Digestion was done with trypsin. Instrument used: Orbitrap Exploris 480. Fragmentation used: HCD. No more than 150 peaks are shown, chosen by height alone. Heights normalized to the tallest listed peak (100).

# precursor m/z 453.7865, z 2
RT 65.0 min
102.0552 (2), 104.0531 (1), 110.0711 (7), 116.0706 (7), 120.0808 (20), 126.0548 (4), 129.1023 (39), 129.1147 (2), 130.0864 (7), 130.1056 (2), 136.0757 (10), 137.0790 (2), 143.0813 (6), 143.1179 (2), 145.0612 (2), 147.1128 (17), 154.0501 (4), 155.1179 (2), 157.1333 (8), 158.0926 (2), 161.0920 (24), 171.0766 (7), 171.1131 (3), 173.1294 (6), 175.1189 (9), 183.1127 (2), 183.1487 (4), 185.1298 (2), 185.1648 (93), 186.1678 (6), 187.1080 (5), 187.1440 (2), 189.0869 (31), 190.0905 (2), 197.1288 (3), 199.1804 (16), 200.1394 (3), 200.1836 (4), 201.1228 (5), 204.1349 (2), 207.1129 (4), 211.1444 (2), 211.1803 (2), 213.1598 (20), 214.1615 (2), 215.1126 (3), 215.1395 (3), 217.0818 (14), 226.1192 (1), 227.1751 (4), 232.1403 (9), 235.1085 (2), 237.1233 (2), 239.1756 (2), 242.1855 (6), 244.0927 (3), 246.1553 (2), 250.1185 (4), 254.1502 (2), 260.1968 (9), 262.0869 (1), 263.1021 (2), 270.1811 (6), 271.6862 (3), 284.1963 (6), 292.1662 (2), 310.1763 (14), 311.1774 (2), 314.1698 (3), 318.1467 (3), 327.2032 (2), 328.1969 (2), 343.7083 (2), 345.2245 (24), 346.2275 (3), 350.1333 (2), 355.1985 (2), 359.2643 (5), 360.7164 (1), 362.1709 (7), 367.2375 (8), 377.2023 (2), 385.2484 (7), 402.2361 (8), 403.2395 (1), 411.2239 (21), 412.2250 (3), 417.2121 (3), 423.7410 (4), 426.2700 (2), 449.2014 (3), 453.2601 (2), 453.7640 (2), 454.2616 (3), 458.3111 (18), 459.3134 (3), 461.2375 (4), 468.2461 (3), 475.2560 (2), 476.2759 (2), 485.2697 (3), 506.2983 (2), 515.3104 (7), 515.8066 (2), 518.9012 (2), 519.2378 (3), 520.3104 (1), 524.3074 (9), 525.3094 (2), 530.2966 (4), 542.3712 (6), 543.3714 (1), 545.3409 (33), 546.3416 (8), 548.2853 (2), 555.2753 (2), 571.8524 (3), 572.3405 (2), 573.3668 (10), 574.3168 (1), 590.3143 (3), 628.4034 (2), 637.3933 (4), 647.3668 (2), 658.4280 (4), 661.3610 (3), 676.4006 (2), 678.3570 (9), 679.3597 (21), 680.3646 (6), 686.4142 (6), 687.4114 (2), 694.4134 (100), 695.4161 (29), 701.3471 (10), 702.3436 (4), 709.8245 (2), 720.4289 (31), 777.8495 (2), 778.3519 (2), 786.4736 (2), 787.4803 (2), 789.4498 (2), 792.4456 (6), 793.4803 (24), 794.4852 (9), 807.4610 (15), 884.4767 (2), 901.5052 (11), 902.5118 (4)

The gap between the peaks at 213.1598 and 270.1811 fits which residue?
The peaks are 57.0213 apart, matching glycine (G) with residue mass 57.0215.

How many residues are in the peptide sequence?
8 residues in total.

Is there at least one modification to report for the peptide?
No reportable modification.

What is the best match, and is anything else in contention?
LVGLITYK (prob. 0.99)

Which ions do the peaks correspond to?
129.10 y1-H2O, 130.09 y1-NH3, 130.11 y1-H2O M+1, 136.08 imm. Y, 137.08 imm. Y M+1, 147.11 y1, 185.16 a2, 186.17 a2 M+1, 213.16 b2, 214.16 b2 M+1, 242.19 a3, 270.18 b3, 284.20 int. GLI, 292.17 y2-H2O, 310.18 y2, 311.18 y2 M+1, 411.22 y3, 412.23 y3 M+1, 506.30 y4-H2O, 524.31 y4, 525.31 y4 M+1, 637.39 y5, 676.40 y6-H2O, 694.41 y6, 695.42 y6 M+1, 793.48 y7, 794.49 y7 M+1
Likely interfering peptide: SELKDQLSLLGR (3+), giving 175.12 y1, 217.08 b2, 232.14 y2, 345.22 y3, 458.31 y4, 545.34 y5, 658.43 y6, 701.35 b6, 901.51 y8